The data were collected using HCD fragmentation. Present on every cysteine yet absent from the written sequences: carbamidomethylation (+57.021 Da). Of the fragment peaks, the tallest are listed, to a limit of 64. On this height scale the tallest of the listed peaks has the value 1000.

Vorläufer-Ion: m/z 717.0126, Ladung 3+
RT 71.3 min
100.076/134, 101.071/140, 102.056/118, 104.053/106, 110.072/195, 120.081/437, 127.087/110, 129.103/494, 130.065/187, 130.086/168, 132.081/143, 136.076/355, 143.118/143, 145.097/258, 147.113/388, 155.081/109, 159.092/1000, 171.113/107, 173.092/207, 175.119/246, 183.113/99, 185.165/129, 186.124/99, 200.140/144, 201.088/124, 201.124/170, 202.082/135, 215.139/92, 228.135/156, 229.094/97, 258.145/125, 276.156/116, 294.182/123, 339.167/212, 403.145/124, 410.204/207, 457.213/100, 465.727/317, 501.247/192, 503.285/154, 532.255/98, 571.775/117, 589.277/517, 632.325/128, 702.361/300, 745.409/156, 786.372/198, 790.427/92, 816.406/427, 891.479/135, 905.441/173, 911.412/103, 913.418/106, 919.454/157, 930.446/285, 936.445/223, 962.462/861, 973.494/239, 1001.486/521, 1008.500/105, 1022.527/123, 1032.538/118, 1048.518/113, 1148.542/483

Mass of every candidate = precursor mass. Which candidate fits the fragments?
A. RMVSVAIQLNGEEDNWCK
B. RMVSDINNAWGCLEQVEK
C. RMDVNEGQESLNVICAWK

Best fit: B
b and y ions that find a matching peak: 1 for A, 15 for B and 1 for C.

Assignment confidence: 99%
Annotated peaks: 101.071 [imm(Q)] | 102.056 [imm(E)] | 104.053 [imm(M)] | 129.103 [y1-H2O] | 130.086 [y1-NH3] | 147.113 [y1] | 159.092 [imm(W)] | 200.140 [int. IN-CO] | 228.135 [int. IN] | 229.094 [int. NN] | 258.145 [y2-H2O] | 276.156 [y2] | 457.213 [b8-NH3++] | 465.727 [b8++] | 501.247 [b9++] | 503.285 [y4] | 589.277 [b5] | 632.325 [y5] | 702.361 [b6] | 745.409 [y6] | 816.406 [b7] | 905.441 [y7] | 913.418 [b8-NH3] | 930.446 [b8] | 962.462 [y8] | 973.494 [a9] | 1001.486 [b9] | 1148.542 [y9]